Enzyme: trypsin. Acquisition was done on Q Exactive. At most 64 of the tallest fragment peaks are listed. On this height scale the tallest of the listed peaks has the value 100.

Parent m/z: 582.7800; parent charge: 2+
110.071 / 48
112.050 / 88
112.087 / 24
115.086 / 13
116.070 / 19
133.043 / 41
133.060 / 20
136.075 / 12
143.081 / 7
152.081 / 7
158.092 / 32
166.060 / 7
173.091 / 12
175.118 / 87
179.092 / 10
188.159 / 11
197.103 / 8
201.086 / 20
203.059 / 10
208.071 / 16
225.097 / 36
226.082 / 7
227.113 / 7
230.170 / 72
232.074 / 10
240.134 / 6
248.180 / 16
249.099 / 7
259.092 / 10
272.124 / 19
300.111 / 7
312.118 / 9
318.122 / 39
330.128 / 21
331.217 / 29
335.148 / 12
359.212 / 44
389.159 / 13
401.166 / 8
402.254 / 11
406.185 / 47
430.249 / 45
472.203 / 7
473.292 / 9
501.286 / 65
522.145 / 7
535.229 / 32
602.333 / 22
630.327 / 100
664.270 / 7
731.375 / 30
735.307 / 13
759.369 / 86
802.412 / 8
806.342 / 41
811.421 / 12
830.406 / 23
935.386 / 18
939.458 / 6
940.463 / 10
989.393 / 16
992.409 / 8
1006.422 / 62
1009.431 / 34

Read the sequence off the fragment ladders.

The precursor at m/z 582.7800, charge 2+, has a neutral mass of 1163.545 Da.

y ladder (C-terminus first), start = water + proton (19.018):
y1 175.118: +156.100 = R
y2 335.148: +160.030 = C(+57.02)
y3 406.185: +71.037 = A
y4 535.229: +129.044 = E
y5 664.270: +129.041 = E
y6 735.307: +71.037 = A
y7 806.342: +71.035 = A
Step from the last y ion to MH+: 358.21 = E with the terminal +229.16

b fragments, read from the N-terminus, starting with one proton (1.007):
b1 359.212: +358.205 = E with the terminal +229.16
b2 430.249: +71.037 = A
b3 501.286: +71.037 = A
b4 630.327: +129.041 = E
b5 759.369: +129.042 = E
b6 830.406: +71.037 = A
Step from the last b ion to MH+ less water: 316.14 = perhaps C(+57.02) + R (order unknown)

With a calculated mass of 1163.544 Da, (tmt)-EAAEEAC(cam)R is the matched peptide.

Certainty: 99%
Peak identities: 112.09 -> imm. R-NH3, 115.09 -> int AA-CO, 133.04 -> imm. C(cam), 143.08 -> int AA, 158.09 -> y(1)-NH3, 173.09 -> int AE-CO, 175.12 -> y(1), 201.09 -> int AE, 230.17 -> cleaved tag, 232.07 -> int AC(cam), 259.09 -> int EE, 272.12 -> int AAE, 312.12 -> int AEE-H2O, 318.12 -> y(2)-NH3, 330.13 -> int AEE, 331.22 -> a(1), 335.15 -> y(2), 359.21 -> b(1), 389.16 -> y(3)-NH3, 401.17 -> int AAEE, 402.25 -> a(2), 406.19 -> y(3), 430.25 -> b(2), 473.29 -> a(3), 501.29 -> b(3), 535.23 -> y(4), 602.33 -> a(4), 630.33 -> b(4), 664.27 -> y(5), 731.38 -> a(5), 735.31 -> y(6), 759.37 -> b(5), 802.41 -> a(6), 806.34 -> y(7), 830.41 -> b(6)